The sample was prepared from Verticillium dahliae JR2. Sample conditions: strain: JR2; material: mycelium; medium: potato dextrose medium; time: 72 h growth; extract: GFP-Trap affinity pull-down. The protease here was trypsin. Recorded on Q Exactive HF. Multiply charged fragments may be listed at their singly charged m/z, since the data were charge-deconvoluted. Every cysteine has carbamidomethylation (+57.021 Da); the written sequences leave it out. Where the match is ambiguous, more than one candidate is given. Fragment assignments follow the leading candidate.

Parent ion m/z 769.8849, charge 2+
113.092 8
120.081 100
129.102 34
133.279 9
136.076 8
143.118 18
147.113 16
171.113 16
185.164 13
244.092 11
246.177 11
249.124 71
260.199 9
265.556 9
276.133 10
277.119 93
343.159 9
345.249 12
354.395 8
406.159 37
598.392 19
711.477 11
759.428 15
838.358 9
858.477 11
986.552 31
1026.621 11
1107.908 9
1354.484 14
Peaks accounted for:
147.11	y1
246.18	y2
345.25	y3
759.43	y7
858.48	y8
986.55	y10
277.12	b2
406.16	b3
129.10	y1-H2O
249.12	a2
143.12	internal AV-CO
171.11	internal AV
276.13	internal FGA
343.16	internal GAVD
120.08	Imm-F
Interpretation: FEEFGAVDEAVVVK, 90%
PTMs: none; Elemental formula: C71H107N15O23; Monoisotopic mass: 1537.7664 Da; Protein match: RRM domain-containing protein (BJF96_g7814, A0A2J8BVR1); Position in protein: 22-35; Species: Verticillium dahliae; Measured neutral mass: 1537.755 Da